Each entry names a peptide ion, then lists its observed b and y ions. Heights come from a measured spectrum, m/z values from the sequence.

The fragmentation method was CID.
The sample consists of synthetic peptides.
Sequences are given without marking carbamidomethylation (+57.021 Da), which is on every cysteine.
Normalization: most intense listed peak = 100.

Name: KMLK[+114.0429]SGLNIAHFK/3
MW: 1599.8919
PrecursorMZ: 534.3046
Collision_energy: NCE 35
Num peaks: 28
260.143 11 b2
294.181 25 y2
308.184 5 y5++
351.702 2 b5++
365.206 24 y6++
373.227 26 b3
380.213 3 b6++
421.748 10 y7++
431.240 22 y3
436.755 16 b7++
450.259 12 y8++
493.775 21 y9++
502.277 100 y4
550.318 24 b9++
585.837 6 b10++
615.365 91 b4
654.366 43 b11++
671.385 33 y11++
702.397 8 b5
727.900 49 b12++
729.404 95 y6
736.906 97 y12++
759.418 8 b6
842.488 7 y7
872.502 15 b7
899.510 5 y8
986.545 13 b8
1170.666 2 b10

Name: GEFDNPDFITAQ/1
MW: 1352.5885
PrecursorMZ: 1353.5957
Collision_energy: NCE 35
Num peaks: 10
563.210 3 b5
579.314 2 y5
775.289 6 b7
791.393 24 y7
905.436 25 y8
922.358 15 b8
1035.442 100 b9
1136.490 33 b10
1167.532 1 y10
1207.527 85 b11

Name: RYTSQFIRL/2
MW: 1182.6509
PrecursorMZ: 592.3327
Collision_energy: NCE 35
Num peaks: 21
254.629 3 b4++
274.681 11 y4++
288.203 8 y2
320.172 4 b2
338.711 1 y5++
392.193 4 b6++
401.287 7 y3
421.219 5 b3
432.751 2 y7++
448.735 3 b7++
508.251 9 b4
514.282 21 y8++
526.785 100 b8++
548.355 12 y4
636.310 44 b5
676.414 7 y5
763.446 14 y6
783.378 66 b6
864.494 27 y7
896.462 64 b7
1027.557 47 y8